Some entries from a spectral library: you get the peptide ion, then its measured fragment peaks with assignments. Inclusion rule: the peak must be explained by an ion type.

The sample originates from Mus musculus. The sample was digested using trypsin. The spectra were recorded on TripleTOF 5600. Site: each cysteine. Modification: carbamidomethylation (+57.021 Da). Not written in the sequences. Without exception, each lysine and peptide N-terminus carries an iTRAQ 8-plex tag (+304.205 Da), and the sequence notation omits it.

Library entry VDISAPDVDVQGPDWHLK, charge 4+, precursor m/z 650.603
110.071 (10) (immonium H)
159.092 (10) (immonium W)
185.092 (14) (int. PD-CO)
187.107 (14) (int. DV-CO)
213.087 (46) (int. PD)
215.102 (11) (int. DV)
251.149 (4) (int. HL)
270.109 (6) (int. GPD)
305.210 (11) (intact tag)
324.146 (8) (int. WH)
330.130 (7) (int. DVD)
376.284 (5) (a1)
404.279 (38) (b1)
427.182 (42) (int. PDVD)
451.316 (37) (y1)
519.305 (100) (b2)
526.251 (7) (int. PDVDV)
564.399 (34) (y2)
604.397 (4) (a3)
632.390 (24) (b3)
633.847 (5) (y8-H2O 2+)
654.311 (4) (int. PDVDVQ)
701.412 (46) (b4-H2O)
701.456 (26) (y3)
719.419 (31) (b4)
762.461 (5) (a5)
772.448 (19) (b5-H2O)
790.458 (33) (b5)
887.541 (6) (y4)
1002.542 (14) (b7)
1099.617 (13) (y6)
1156.637 (31) (y7)
1216.630 (7) (b9)
1267.671 (15) (y8-NH3)
1383.763 (6) (y9)
1498.789 (7) (y10)
1809.942 (8) (y13)
Match confidence: 0.99

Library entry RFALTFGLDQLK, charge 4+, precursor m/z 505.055
229.117 (8) (int. LD)
305.212 (16) (intact tag)
340.213 (7) (b3 2+)
438.269 (8) (b5-H2O 2+)
447.278 (17) (b5 2+)
451.313 (100) (y1)
564.403 (20) (y2)
580.390 (8) (a2)
591.351 (9) (b2-NH3)
651.422 (9) (a3)
662.389 (8) (b3-NH3)
663.381 (38) (b9 2+)
675.437 (9) (y3-NH3)
764.511 (15) (a4)
775.466 (12) (b4-NH3)
792.503 (18) (b4)
865.560 (9) (a5)
875.545 (20) (b5-H2O)
893.564 (12) (b5)
1040.616 (20) (b6)
1069.650 (10) (a7)
1097.629 (50) (b7)
1325.738 (15) (b9)
Match confidence: 0.85
Alternative assignments: RFALTFGLDQIK, probability 0.10

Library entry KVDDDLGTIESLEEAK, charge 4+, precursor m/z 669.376
305.212 (40) (intact tag)
330.165 (26) (int. IES)
451.314 (100) (y1)
476.301 (18) (b3 2+)
522.355 (58) (y2)
647.865 (18) (b6 2+)
762.438 (20) (y4-H2O)
780.433 (19) (y4)
847.977 (18) (b10 2+)
882.484 (22) (b11-H2O 2+)
891.495 (19) (b11 2+)
893.531 (19) (y5)
980.569 (22) (y6)
1181.652 (73) (b5)
1294.732 (18) (b6)
1351.778 (56) (b7)
1434.796 (71) (b8-H2O)
1452.816 (73) (b8)
Match confidence: 0.99

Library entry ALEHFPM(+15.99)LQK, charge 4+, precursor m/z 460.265
110.070 (100) (immonium H)
369.217 (11) (b4-H2O 2+)
451.316 (32) (y1)
451.756 (26) (b5 2+)
562.347 (13) (y2-NH3)
618.375 (86) (b3)
755.434 (35) (b4)
874.506 (23) (a5)
902.500 (13) (b5)
Match confidence: 0.99

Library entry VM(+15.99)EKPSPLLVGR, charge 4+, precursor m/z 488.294
158.092 (14) (y1-NH3)
175.117 (33) (y1)
215.115 (11) (y2-NH3)
232.140 (12) (y2)
298.176 (10) (int. SPL)
314.186 (11) (y3-NH3)
324.230 (24) (int. PLL)
331.212 (21) (y3)
376.284 (20) (a1)
395.231 (10) (int. PSPL)
404.278 (88) (b1)
444.293 (40) (y4)
551.318 (20) (b2)
557.385 (25) (y5)
654.432 (72) (y6)
741.471 (25) (y7)
820.507 (8) (y8-H2O)
838.519 (100) (y8)
1112.654 (16) (b4)
Match confidence: 0.99